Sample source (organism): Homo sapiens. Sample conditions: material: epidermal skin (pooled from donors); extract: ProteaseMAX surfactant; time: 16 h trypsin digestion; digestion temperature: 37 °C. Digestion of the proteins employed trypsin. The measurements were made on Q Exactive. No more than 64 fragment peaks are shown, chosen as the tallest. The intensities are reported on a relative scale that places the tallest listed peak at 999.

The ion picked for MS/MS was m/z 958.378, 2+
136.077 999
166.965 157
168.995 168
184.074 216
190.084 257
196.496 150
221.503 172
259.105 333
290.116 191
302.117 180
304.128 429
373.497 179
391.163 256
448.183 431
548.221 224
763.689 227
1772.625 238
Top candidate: GSYGSGGSSYGSGGGSYGSGGGGG 0.60; else another sequence or form 0.40
Observed mass: 1914.741 Da
Fragment annotation: {"136.077": "immonium Y", "448.183": "y7", "304.128": "y5", "259.105": "int. GSGG", "190.084": "y3", "391.163": "y6", "548.221": "b7-H2O", "290.116": "b3-H2O"}